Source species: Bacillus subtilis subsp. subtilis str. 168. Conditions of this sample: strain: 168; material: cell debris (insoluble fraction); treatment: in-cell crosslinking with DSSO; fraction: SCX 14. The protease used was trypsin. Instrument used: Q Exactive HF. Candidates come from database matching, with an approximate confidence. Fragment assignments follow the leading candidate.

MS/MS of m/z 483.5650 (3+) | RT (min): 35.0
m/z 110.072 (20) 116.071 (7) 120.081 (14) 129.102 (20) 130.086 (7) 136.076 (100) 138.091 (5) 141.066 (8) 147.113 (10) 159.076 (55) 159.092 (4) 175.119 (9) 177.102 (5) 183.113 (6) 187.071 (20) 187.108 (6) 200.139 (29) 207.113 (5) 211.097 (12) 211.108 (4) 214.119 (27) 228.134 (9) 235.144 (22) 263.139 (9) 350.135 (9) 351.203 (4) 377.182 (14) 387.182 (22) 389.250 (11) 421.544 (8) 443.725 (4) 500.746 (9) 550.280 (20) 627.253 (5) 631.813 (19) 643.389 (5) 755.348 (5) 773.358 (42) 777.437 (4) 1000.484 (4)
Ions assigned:
y(1): 147.113
y(7): 773.358
y(7)^2+: 387.182
y(8)^2+: 443.725
y(9): 1000.484
y(9)^2+: 500.746
y(10)^2+: 550.280
y(11)^2+: 631.813
y(11)^3+: 421.544
b(2): 187.071
b(3): 350.135
y(1)-18: 129.102
y(1)-17: 130.086
y(7)-18: 755.348
a(2): 159.076
int(NI-28): 200.139
int(VN): 214.119
int(NI): 228.134
int(YV-28): 235.144
int(YV): 263.139
int(YVN): 377.182
int(PGHGYD): 627.253
immonium H: 110.072
immonium Y: 136.076
Sequence: DAYVNIPGHGYDK
Estimated confidence: 99%
Alternatives: none
Chemical formula: C65H93N17O21 | Source protein: Polyisoprenyl-teichoic acid--peptidoglycan teichoic acid transferase TagT (tagT, Q7WY78) | Location: 119-131 | Measured neutral mass: 1447.673 Da